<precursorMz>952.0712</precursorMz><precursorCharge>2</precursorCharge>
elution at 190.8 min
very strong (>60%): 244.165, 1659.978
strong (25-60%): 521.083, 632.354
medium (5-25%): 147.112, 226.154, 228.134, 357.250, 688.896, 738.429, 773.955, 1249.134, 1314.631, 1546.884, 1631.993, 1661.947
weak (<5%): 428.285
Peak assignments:
| m/z | ion |
|---|---|
| 147.112 | y1 |
| 244.165 | y2 |
| 357.250 | y3 |
| 428.285 | y4 |
| 632.354 | b12(2+) |
| 688.896 | b13(2+) |
| 738.429 | b14(2+) |
| 1546.884 | b15 |
| 773.955 | b15(2+) |
| 1659.978 | b16 |
| 226.154 | y2-18 |
| 228.134 | int. IN |
Possible peptides:
1. LPLRINEELGAGLVALPK (good, 90%)
Mods: none
Elemental formula: C87H151N23O24
Calculated monoisotopic mass: 1902.1302 Da
Error: -1.3 ppm
Matched intensity: 84%
Cleavages seen: 6 of 17

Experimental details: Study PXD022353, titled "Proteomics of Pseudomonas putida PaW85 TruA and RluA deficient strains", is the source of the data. The sample is from Pseudomonas putida KT2440. Sample details: strain: PaW85 (KT2440 isogenic); material: whole cells; genotype: rluA deletion; medium: M9 glucose + casamino acids; time: mid-log phase. Protein digestion was performed with trypsin. What were the spectra measured on? LTQ Orbitrap XL.